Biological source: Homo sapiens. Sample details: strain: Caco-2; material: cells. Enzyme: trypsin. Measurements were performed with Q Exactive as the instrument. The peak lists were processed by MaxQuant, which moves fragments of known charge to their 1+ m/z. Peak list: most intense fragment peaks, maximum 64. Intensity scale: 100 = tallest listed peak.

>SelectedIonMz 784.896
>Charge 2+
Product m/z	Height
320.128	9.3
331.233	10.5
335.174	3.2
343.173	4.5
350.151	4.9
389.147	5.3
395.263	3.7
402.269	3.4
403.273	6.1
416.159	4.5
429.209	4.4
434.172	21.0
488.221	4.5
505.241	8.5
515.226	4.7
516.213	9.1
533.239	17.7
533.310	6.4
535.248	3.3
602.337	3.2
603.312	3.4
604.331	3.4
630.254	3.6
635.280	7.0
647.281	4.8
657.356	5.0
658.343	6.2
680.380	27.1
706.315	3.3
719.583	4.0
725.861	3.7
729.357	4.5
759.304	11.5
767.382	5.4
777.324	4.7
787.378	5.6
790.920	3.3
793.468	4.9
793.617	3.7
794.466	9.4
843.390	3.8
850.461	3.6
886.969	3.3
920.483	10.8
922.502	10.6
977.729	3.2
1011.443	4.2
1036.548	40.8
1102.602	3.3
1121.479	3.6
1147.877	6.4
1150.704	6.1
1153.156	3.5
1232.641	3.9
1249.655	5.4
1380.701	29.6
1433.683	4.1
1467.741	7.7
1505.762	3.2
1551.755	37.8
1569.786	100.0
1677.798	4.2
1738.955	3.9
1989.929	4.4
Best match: TSMNVNEIFMAIAK (prob. 90%)
Modified residues: none | Calculated mass: 1567.7738 Da | Intensity explained: 44% | Measured neutral mass: 1567.777 Da
Annotated peaks:
1036.548 → y9
1380.701 → y12
680.380 → y6
434.172 → b4
533.239 → b5
759.304 → b7-NH3
922.502 → y8
331.233 → y3
320.128 → b3
516.213 → b5-NH3
505.241 → a5
1467.741 → y13
533.310 → y5
1249.655 → y11
350.151 → internal FMA
793.468 → y7
647.281 → b6
515.226 → b5-H2O
416.159 → b4-H2O
1232.641 → y11-NH3
725.861 → y13-NH3++
630.254 → b6-NH3
402.269 → y4